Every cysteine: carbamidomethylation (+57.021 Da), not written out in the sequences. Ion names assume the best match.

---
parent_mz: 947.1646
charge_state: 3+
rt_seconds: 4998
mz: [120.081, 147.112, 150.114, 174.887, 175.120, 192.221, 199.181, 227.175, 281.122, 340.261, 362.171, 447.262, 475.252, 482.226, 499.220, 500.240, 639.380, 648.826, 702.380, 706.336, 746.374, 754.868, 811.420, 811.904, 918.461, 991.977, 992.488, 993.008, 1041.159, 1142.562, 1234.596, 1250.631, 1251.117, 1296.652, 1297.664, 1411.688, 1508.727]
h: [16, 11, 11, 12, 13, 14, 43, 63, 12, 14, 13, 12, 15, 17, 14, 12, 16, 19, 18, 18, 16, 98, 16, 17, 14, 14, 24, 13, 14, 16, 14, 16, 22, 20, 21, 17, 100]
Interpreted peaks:
y1 +R: 175.120
y6: 702.380
y10: 1296.652
y10^2+: 648.826
y11 +N(deam): 1411.688
y11^2+: 706.336
y12 +P: 1508.727
y12^2+: 754.868
y13^2+ +L: 811.420
y15^2+ +DV: 918.461
y16^2+ +F: 991.977
y19^2+ +TSI: 1142.562
y21^2+ +SE: 1250.631
b2 +LI: 227.175
b3 +L: 340.261
b6-H2O: 639.380
a2: 199.181
internal FDV: 362.171
internal IFDV: 475.252
immonium F: 120.081
y10 M+1: 1297.664
Possible sequences:
* LILSETSIFDVLPN(deam)FFYHSNQVVR 0.90
Calculated mass: 2838.4592 Da
Bond coverage: 11 of 23
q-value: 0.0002
Source protein: Acetyl-CoA carboxylase 1 (ACACA, Q13085)
Location: 1123-1146
Taxon: Homo sapiens
Precursor neutral mass: 2838.472 Da
Order not fixed by the main ion series: S4-E5, T6-I8, D10-V11, F15-H18, S19-V23

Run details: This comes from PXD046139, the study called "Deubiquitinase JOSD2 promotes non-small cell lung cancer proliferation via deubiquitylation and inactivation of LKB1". The material is from Homo sapiens. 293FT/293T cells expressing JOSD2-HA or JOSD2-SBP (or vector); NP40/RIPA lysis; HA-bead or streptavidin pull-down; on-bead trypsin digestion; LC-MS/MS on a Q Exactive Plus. Conditions of this sample: material: cell lysate affinity pull-down. Cleavage enzyme: trypsin. MS2 spectra: HCD, acquired on Q Exactive Plus.